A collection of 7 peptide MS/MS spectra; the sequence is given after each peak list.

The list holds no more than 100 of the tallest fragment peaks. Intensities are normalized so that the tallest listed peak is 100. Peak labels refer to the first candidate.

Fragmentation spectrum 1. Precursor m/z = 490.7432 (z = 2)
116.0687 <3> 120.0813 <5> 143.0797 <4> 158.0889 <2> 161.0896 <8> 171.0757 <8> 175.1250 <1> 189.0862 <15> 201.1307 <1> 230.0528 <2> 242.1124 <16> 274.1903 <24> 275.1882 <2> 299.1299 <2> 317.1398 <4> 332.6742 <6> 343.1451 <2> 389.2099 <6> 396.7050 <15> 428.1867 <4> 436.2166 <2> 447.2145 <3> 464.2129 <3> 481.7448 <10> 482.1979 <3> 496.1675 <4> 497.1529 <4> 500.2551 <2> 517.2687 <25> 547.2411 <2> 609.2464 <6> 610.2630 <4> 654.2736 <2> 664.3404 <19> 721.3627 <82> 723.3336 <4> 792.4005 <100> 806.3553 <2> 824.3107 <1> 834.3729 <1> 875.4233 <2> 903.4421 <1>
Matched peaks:
ion	m/z
y(2) +VR	274.1903
y(3) +D	389.2099
y(4) +Q	517.2687
y(5) +F	664.3404
y(5)^2	332.6742
y(6) +G	721.3627
y(7) +A	792.4005
y(7)^2	396.7050
b(2) +ST	189.0862
b(4) +AG	317.1398
b(5) +F	464.2129
b(8) +QDV	806.3553
y(4)-17	500.2551
y(8)-18	875.4233
b(2)-18	171.0757
b(3)-18	242.1124
b(4)-18	299.1299
a(2)	161.0896
a(5)	436.2166
prec-18^2	481.7448
Imm-F	120.0813
Top candidate: STAGFQDVR
Assignment confidence: confident, 99%

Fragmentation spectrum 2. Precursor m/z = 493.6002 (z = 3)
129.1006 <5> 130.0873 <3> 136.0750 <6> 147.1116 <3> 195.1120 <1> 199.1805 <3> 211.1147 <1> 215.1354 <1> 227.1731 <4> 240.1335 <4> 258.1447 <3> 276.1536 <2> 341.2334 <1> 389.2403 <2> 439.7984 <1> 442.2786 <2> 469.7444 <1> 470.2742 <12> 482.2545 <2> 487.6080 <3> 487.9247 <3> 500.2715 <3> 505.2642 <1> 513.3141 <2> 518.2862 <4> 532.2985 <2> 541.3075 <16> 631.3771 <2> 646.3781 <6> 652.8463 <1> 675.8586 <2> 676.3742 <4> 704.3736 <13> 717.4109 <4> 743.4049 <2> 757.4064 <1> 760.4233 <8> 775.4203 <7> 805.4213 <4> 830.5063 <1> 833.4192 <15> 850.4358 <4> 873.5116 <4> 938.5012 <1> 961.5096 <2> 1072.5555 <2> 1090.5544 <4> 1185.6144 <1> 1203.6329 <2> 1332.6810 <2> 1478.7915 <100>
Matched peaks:
ion	m/z
y(1) +K	147.1116
y(2) +E	276.1536
y(3) +L	389.2403
y(4) +E	518.2862
y(5) +K	646.3781
y(6) +E	775.4203
y(7) +Y	938.5012
y(7)^2	469.7444
y(8)^2 +A	505.2642
b(3) +ARI	341.2334
b(4) +E	470.2742
b(5) +A	541.3075
b(6) +Y	704.3736
b(7) +E	833.4192
b(8) +K	961.5096
b(9) +E	1090.5544
b(10) +L	1203.6329
b(11) +E	1332.6810
y(1)-17	130.0873
y(2)-18	258.1447
y(4)-18	500.2715
y(6)-18	757.4064
b(9)-18	1072.5555
b(10)-18	1185.6144
a(4)	442.2786
a(5)	513.3141
a(6)	676.3742
a(7)	805.4213
prec-17^3	487.9247
prec	1478.7915
Imm-Y	136.0750
Top candidate: ARIEAYEKELEK
Assignment confidence: confident, 99%

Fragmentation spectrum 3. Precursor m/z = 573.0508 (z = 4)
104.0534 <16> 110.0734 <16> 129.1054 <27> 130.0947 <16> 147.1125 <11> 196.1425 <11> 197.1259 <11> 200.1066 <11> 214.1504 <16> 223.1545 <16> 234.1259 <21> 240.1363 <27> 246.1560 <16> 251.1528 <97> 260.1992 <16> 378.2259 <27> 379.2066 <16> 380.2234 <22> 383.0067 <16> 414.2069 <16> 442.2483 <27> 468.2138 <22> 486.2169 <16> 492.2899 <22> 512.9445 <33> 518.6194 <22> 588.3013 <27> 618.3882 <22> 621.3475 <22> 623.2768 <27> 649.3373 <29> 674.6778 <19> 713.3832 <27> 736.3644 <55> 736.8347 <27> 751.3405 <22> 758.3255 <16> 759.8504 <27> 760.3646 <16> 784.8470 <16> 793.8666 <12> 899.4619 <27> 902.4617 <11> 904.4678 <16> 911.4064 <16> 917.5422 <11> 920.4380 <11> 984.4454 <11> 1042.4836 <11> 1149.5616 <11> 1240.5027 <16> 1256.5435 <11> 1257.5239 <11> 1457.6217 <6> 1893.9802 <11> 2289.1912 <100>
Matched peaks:
ion	m/z
y(1) +K	147.1125
y(2) +L	260.1992
y(5) +KET	618.3882
y(6)^2 +H	378.2259
y(7)^2 +Q	442.2483
y(11)^2	649.3373
y(12)^2 +K	713.3832
y(13)^3 +Q	518.6194
y(15)^2 +ED	899.4619
b(2) +LH	251.1528
b(3) +Q	379.2066
b(4) +I	492.2899
b(5) +E	621.3475
b(6) +D	736.3644
y(16)-17	1893.9802
a(2)	223.1545
prec	2289.1912
Imm-H	110.0734
Top candidate: LHQIEDQKGEVEQHKETLK
Assignment confidence: confident, 99%

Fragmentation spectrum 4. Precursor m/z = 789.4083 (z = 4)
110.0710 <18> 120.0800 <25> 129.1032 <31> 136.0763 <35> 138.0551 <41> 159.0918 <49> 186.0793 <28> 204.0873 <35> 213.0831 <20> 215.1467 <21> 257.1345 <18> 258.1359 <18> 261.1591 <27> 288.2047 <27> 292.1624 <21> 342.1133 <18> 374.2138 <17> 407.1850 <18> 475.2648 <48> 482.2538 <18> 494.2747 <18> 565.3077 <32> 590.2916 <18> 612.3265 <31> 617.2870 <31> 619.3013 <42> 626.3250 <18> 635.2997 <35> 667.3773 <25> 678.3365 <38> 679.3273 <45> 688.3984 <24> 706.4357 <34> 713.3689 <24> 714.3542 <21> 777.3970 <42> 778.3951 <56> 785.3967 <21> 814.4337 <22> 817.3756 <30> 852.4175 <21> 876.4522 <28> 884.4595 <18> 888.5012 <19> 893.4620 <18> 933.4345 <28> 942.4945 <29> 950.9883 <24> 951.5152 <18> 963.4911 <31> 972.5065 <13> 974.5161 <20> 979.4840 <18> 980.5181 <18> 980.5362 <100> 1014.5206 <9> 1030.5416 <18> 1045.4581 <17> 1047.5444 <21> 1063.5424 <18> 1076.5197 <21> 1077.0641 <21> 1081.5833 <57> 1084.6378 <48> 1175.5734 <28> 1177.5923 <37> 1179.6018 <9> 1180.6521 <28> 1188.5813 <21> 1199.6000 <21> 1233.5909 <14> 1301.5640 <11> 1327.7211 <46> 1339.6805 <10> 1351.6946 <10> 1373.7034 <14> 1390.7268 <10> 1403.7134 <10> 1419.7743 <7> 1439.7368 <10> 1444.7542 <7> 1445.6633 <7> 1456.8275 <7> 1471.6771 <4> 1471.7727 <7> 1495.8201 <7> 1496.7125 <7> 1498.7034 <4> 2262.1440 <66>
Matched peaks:
ion	m/z
y(3) +AQR	374.2138
y(4) +T	475.2648
y(5) +H	612.3265
y(6) +T	713.3689
y(9) +PGL	980.5362
y(10) +T	1081.5833
y(11) +V	1180.6521
y(12) +F	1327.7211
b(5)	635.2997
b(8) +PPL	942.4945
b(10) +WA	1199.6000
y(9)-17	963.4911
y(9)-17^2	482.2538
y(16)-18^2	876.4522
y(24)-17^2	1373.7034
b(5)-18	617.2870
b(6)-18	714.3542
b(12)-18	1496.7125
b(16)-17^2	979.4840
Imm-H	110.0710
Imm-F	120.0800
Imm-Y	136.0763
Imm-W	159.0918
Top candidate: EVYKDPPLWAWEANKFVTPGLTHTAQR
Assignment confidence: probable, 90%

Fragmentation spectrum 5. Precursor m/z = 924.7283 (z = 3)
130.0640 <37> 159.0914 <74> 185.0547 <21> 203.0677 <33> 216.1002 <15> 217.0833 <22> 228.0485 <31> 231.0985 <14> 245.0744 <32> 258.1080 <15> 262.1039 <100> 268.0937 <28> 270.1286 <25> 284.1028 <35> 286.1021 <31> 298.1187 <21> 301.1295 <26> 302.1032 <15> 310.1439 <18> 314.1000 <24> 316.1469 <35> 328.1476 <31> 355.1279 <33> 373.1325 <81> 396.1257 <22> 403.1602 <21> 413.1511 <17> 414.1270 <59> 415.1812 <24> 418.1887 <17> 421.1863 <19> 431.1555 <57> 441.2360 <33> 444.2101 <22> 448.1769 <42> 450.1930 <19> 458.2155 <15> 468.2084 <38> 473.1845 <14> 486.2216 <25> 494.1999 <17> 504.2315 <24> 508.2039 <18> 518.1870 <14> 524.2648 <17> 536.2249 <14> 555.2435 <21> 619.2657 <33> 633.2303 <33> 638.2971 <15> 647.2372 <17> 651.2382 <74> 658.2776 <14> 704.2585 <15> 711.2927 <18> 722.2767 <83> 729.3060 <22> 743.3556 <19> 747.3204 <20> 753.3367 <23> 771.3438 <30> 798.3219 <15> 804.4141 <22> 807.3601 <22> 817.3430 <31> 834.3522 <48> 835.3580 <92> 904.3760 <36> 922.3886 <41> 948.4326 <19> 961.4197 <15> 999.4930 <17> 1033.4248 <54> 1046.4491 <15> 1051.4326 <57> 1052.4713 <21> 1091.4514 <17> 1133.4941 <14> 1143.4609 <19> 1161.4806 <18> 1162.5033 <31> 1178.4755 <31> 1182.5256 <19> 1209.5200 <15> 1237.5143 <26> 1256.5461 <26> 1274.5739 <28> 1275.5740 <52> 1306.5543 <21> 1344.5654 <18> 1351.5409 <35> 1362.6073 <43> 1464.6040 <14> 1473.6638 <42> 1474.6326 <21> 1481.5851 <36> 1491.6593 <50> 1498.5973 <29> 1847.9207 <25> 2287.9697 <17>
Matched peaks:
ion	m/z
y(2) +NE	262.1039
y(3) +W	448.1769
y(13)	1498.5973
b(2) +DS	203.0677
b(5) +TSL	504.2315
b(6) +D	619.2657
b(7) +Q	747.3204
b(8) +S	834.3522
b(11) +PTE	1161.4806
b(12) +I	1274.5739
y(2)-17	245.0744
y(3)-17	431.1555
y(5)-17	647.2372
y(13)-17	1481.5851
y(17)-17^2	961.4197
y(21)-18^2	1182.5256
b(2)-18	185.0547
b(3)-18	286.1021
b(4)-18	373.1325
b(5)-18	486.2216
b(7)-18	729.3060
b(11)-18	1143.4609
b(12)-18	1256.5461
b(20)-17^2	1046.4491
a(11)	1133.4941
internal SEW	403.1602
internal SPTE	415.1812
internal PGHE	421.1863
internal PTEI	441.2360
internal SLDQ	444.2101
internal PGHEDD	651.2382
Imm-W	159.0914
Top candidate: DSTSLDQSPTEIPGHEDDALSEWNE
Assignment confidence: probable, 90%

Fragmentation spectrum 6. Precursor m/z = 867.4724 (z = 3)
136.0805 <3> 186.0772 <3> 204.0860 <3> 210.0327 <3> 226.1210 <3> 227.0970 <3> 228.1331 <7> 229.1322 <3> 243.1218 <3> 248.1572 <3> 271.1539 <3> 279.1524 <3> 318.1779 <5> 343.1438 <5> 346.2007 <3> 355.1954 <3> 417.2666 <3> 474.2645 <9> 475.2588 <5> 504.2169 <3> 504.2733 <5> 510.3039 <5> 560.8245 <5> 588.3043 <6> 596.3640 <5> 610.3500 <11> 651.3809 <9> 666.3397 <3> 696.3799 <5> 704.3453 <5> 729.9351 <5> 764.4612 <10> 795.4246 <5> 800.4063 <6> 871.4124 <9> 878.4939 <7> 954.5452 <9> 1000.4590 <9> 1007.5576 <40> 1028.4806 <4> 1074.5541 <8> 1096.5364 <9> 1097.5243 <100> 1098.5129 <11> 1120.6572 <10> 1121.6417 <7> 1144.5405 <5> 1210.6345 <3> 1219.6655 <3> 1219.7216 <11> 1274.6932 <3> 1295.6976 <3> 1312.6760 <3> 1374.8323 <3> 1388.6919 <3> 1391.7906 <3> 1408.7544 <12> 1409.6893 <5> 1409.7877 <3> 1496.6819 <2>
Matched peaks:
ion	m/z
y(4)	474.2645
y(5) +N	588.3043
y(8) +APD	871.4124
y(10) +PQ	1096.5364
b(6)	651.3809
b(7) +I	764.4612
b(8) +N	878.4939
b(9) +E	1007.5576
b(9)^2	504.2733
b(10) +L	1120.6572
b(10)^2	560.8245
b(11) +V	1219.7216
b(11)^2	610.3500
b(13) +AT	1391.7906
y(2)-17	229.1322
Top candidate: LVTSHIINELVATLPQAPDNDLAR
Assignment confidence: probable, 90%

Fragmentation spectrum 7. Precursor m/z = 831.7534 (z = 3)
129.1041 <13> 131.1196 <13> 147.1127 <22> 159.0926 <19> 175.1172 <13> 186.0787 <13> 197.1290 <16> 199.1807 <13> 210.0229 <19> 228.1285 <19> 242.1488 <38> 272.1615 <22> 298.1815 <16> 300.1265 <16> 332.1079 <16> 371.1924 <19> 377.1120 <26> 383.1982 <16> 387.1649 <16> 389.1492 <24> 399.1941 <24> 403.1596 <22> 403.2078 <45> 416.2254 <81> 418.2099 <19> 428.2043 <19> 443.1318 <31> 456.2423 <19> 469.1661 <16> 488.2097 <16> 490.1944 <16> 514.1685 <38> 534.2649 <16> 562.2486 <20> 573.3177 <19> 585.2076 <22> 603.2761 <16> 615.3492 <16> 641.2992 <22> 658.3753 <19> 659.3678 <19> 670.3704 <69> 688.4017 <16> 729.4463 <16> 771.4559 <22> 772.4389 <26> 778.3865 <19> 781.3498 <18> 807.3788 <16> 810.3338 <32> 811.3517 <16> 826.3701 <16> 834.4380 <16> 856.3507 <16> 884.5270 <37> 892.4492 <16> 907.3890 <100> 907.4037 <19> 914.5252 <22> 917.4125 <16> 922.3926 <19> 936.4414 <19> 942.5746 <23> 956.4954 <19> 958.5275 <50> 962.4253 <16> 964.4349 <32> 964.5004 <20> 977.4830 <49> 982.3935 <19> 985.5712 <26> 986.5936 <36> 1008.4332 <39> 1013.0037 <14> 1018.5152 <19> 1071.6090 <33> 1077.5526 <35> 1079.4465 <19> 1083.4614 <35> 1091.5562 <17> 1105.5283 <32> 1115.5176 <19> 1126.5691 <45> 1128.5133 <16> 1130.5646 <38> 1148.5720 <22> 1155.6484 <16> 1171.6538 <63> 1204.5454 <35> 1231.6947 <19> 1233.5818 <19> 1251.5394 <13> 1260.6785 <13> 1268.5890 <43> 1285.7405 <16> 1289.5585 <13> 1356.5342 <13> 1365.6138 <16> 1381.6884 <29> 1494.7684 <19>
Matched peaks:
ion	m/z
y(1) +K	147.1127
y(8)	977.4830
y(9) +Q	1105.5283
y(10) +Y	1268.5890
y(11) +L	1381.6884
y(12) +L	1494.7684
y(16)^2	1013.0037
y(18)^2 +NL	1126.5691
b(2) +LQ	242.1488
y(1)-18	129.1041
Top candidate: LQNLC[+57.0215]ELQLLYQGMQEEQKK
Assignment confidence: probable, 90%

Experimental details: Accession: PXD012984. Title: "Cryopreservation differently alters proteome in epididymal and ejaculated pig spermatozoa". The biological source of the sample is Sus scrofa domesticus. Proteolytic enzyme: trypsin. Data were collected on TripleTOF 5600.